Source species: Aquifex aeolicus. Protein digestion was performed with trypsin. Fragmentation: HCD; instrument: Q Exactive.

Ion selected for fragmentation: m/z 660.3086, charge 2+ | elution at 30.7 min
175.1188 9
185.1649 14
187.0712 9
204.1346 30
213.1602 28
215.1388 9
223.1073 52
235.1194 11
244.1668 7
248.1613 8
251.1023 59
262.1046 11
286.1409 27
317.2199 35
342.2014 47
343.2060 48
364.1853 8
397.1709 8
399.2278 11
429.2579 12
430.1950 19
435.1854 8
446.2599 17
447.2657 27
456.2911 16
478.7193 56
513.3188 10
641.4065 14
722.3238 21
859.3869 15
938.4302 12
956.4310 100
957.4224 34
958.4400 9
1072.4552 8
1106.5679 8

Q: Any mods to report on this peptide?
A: Negative.

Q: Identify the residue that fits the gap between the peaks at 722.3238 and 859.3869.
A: Between the peaks lies a gap of 137.0631, matching histidine (H), for which the residue mass is 137.0589.

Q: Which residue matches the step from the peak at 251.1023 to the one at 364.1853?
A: Between the peaks lies a gap of 113.0830, matching leucine or isoleucine (L/I), for which the residue mass is 113.0841.

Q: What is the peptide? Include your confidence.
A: SYIPHSEEETK - firm

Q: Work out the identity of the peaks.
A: 956.4310 y8; 251.1023 b2; 478.7193 y8^2; 223.1073 a2; 722.3238 y6; 430.1950 y7^2; 859.3869 y7; 938.4302 y8-H2O; 235.1194 internal PH; 248.1613 y2; 1072.4552 b9; 364.1853 b3